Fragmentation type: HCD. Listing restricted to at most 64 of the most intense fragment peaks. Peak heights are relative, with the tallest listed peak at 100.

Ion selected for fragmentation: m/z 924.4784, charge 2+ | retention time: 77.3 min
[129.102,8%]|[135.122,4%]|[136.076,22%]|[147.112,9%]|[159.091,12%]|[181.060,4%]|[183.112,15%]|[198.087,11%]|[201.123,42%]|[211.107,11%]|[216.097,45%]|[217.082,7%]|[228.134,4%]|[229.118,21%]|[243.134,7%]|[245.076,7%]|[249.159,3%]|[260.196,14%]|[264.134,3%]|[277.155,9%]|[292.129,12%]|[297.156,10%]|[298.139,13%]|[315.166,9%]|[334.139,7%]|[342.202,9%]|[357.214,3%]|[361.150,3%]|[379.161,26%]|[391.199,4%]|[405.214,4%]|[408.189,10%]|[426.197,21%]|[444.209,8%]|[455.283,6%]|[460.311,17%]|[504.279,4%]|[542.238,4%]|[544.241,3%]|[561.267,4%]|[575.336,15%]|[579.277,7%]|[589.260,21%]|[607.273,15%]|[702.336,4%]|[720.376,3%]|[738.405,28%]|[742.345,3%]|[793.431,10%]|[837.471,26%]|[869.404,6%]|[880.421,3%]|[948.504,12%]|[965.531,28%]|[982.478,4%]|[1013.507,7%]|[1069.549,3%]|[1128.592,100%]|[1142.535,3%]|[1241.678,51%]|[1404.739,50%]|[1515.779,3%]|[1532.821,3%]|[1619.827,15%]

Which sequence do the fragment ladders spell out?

The precursor at m/z 924.4784, charge 2+, has a neutral mass of 1846.942 Da.

Stepping through the y ions from the C-terminus, beginning from water plus a proton (19.018):
y1 147.112: +128.094 = K
y2 260.196: +113.084 = L/I
y4 460.311: +200.115 = perhaps L/I + S, or T + V (order unknown)
y5 575.336: +115.025 = D
y6 738.405: +163.069 = Y
y7 837.471: +99.066 = V
y8 965.531: +128.060 = Q
y9 1128.592: +163.061 = Y
y10 1241.678: +113.086 = L/I
y11 1404.739: +163.061 = Y
y13 1619.827: +215.088 = perhaps N + T, or Q + S (order unknown)
The whole peptide (MH+) lies 228.12 above the last y ion, matching perhaps D + L/I, or E + V (order unknown)

b ladder, read from the N-terminal end, beginning with a proton (1.007):
b2 229.118: +228.111 = perhaps D + L/I, or E + V, or M + P (order unknown)
b4 444.209: +215.091 = perhaps N + T, or Q + S (order unknown)
b5 607.273: +163.064 = Y

Sequence with mass gaps: (228.111 Da)(215.091 Da)YLYQVYD(200.115 Da)LK. Any L could be I.

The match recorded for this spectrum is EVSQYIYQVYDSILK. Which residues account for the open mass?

The gap of 228.111 is EV, calculated 228.111.
The gap of 215.091 is SQ, calculated 215.091.
The gap of 200.115 is SI, calculated 200.116.
Total: 1846.935 Da calculated, 1846.942 Da from the precursor.

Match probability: 0.99
Marked peaks: 129.102 y1-H2O, 136.076 Y immonium, 147.112 y1, 198.087 SQ-H2O internal, 201.123 a2, 211.107 b2-H2O, 216.097 SQ internal, 228.134 QV internal, 229.118 b2, 249.159 YI-CO internal, 260.196 y2, 264.134 QY-CO internal, 277.155 YI internal, 292.129 QY internal, 297.156 VSQ-H2O internal, 298.139 b3-H2O, 315.166 VSQ internal, 361.150 SQY-H2O internal, 379.161 SQY internal, 391.199 YQV internal, 405.214 QYI internal, 426.197 b4-H2O, 444.209 b4, 460.311 y4, 504.279 IYQV internal, 575.336 y5, 579.277 a5, 589.260 b5-H2O, 607.273 b5, 738.405 y6, 837.471 y7, 948.504 y8-NH3, 965.531 y8, 1128.592 y9, 1241.678 y10, 1404.739 y11, 1515.779 y12-NH3, 1619.827 y13